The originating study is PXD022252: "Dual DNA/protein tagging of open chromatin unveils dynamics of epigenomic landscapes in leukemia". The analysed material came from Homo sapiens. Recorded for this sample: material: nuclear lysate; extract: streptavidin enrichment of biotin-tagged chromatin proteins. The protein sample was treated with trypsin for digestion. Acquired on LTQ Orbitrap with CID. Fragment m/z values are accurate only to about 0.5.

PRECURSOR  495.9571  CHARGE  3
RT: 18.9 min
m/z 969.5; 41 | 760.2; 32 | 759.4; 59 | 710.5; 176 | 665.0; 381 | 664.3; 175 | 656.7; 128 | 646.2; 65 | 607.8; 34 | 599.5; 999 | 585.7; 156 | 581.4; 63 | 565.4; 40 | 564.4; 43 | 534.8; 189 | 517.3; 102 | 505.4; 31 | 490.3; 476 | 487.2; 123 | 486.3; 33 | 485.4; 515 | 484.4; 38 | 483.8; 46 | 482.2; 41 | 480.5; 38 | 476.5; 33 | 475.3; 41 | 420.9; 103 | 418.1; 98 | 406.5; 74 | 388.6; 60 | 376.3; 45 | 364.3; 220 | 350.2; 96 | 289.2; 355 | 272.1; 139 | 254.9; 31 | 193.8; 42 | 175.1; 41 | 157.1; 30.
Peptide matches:
#1 (+229.16)-RIVELEVENR [99%]
Molecular formula: C61[13C]4H113N18[15N]O20
Protein's organism: Homo sapiens
Measured neutral mass: 1484.849 Da
Stretches of unproven order: I2-E4
Identified fragments:
  157.1 y1-H2O
  175.1 y1
  193.8 b1^2+
  272.1 y2-NH3
  289.2 y2
  364.3 b4^2+
  418.1 y3
  420.9 b5^2+
  485.4 b6^2+
  490.3 precursor-H2O^3+
  517.3 y4
  534.8 b7^2+
  581.4 b3-NH3
  599.5 b8^2+
  646.2 y5
  656.7 b9^2+
  710.5 b4-NH3
  759.4 y6
  760.2 y6 isotope